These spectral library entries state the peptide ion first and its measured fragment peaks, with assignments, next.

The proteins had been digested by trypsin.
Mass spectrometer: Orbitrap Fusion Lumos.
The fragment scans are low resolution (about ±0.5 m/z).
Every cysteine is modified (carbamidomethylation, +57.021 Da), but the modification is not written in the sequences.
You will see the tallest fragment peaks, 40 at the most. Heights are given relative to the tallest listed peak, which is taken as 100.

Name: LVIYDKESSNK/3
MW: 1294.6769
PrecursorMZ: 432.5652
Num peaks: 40
185.23 59 a2
213.23 19 b2
226.16 3
244.11 4 y2-NH3
249.23 23
277.24 5
346.82 9 y6++
348.11 5 y3
392.22 3
404.28 12 y7++
435.28 15 y4
468.05 4
476.99 10 y8-H2O++
485.92 70 y8++
524.54 3
533.58 8
536.30 5
542.52 85 y9++
546.32 6 y5-H2O
547.30 3
564.28 22 y5
592.02 20 y10++
649.38 5
662.33 5
674.38 5 y6-H2O
680.34 6
692.38 30 y6
772.47 5
789.44 8 y7-H2O
790.42 15 y7-NH3
807.41 90 y7
824.43 4
825.40 7
842.49 4
935.52 5
937.57 4
952.53 8 y8-H2O
953.49 20 y8-NH3
970.51 100 y8
1083.66 3 y9
Estimated confidence: firm

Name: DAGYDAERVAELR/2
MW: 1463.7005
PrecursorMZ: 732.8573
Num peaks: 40
175.10 7 y1
244.17 5 b3
288.21 31 y2
372.41 9 y6++
472.43 39 y8++
488.45 6 y4
521.30 4
529.74 4
587.44 6 y5
618.52 4
631.34 4
639.80 5 y11++
656.43 6
660.42 5
662.46 4
666.64 5
675.61 100 y12++
693.29 5
703.48 4
715.44 9
724.34 24
812.44 4
855.61 7 y7-NH3
861.64 4
878.41 4 b8
883.71 4
926.57 7 y8-NH3
977.58 4 b9
997.63 5
1012.62 7
1026.61 4
1041.57 14 y9-NH3
1048.65 5 b10
1062.52 10
1149.55 9 a11
1159.52 4 b11-H2O
1177.55 71 b11
1261.68 8 y11-NH3
1290.75 14 b12
1308.66 5
Estimated confidence: firm